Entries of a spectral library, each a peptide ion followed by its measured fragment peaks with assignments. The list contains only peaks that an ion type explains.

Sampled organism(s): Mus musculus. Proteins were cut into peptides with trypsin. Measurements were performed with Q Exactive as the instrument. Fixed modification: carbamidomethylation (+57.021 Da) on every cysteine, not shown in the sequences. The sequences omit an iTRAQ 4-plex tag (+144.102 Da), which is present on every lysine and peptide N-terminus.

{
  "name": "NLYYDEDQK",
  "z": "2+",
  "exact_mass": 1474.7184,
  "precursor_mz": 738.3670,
  "mz": [136.076, 145.108, 231.157, 245.076, 259.152, 279.098, 291.214, 344.241, 372.236, 401.263, 402.246, 419.273, 507.305, 534.300, 535.300, 645.334, 663.343, 698.362, 778.370, 813.389, 941.433, 1057.465, 1104.496],
  "intensity": [16, 63, 18, 5, 98, 6, 72, 17, 54, 44, 100, 81, 25, 22, 33, 12, 35, 7, 26, 14, 33, 8, 22],
  "ann": ["imm. Y", "intact tag", "a1", "internal-DE", "b1", "internal-YD", "y1", "a2", "b2", "y2-H2O", "y2-NH3", "y2", "a3", "y3", "b3", "y4-H2O", "y4", "b4", "y5", "b5", "y6", "b7", "y7"]
}
Estimated confidence: confident

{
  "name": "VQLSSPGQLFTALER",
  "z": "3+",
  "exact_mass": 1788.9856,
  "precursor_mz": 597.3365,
  "mz": [101.071, 120.081, 145.108, 155.081, 175.119, 244.177, 283.140, 304.161, 372.236, 417.245, 457.325, 485.321, 488.282, 554.342, 572.352, 589.331, 641.374, 659.385, 736.399, 813.461, 849.483, 941.518, 1034.564],
  "intensity": [8, 48, 13, 12, 40, 8, 33, 8, 34, 14, 9, 42, 29, 25, 21, 67, 57, 36, 100, 12, 42, 19, 12],
  "ann": ["imm. Q", "imm. F", "intact tag", "internal-PG", "y1", "b1", "internal-PGQ", "y2", "b2", "y3", "a3", "b3", "y4", "b4-H2O", "b4", "y5", "b5-H2O", "b5", "y6", "b7", "y7", "b8", "y9"]
}
Estimated confidence: confident